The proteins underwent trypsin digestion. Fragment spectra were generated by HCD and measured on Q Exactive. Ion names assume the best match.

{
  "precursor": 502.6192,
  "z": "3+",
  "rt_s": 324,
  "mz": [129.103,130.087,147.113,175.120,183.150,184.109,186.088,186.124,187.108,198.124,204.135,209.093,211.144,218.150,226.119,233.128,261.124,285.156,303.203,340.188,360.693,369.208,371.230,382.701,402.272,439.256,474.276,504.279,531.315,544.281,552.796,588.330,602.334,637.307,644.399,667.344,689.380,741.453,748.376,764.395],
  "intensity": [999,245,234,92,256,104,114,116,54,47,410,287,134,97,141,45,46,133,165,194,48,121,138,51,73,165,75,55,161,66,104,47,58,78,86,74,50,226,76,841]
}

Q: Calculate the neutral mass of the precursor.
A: The neutral mass is 1504.836 Da, from (m/z − 1.00728) × 3.

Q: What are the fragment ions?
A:
- y_1 +K, 147.113
- y_2 +G, 204.135
- y_3 +V, 303.203
- y_4 +V, 402.272
- y_5 +E, 531.315
- y_6 +I, 644.399
- y_7 +P, 741.453
- y_7^2+, 371.230
- y_12^2+, 689.380
- b_2^2+ +KK, 129.103
- b_9^2+, 552.796
- b_10^2+ +V, 602.334
- y_1-NH3, 130.087
- y_2-H2O, 186.124
- y_2-NH3, 187.108
- b_6-NH3, 748.376
- b_9-NH3^2+, 544.281
- internal-PI-CO, 183.150
- internal-PI, 211.144
- internal-PIE, 340.188
- internal-PIEV, 439.256

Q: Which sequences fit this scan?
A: KKEQNHPIEVVGK
Estimated confidence: 0.99

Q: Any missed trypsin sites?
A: Yes; the enzyme missed 2, after K1 and K2.

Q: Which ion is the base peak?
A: The m/z 129.103 peak is b_2^2+, meaning the first 2 residues (KK), charge 2+.

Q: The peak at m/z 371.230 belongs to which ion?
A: m/z 371.230 is identified as y_7^2+, representing the last 7 residues (PIEVVGK), charge 2+.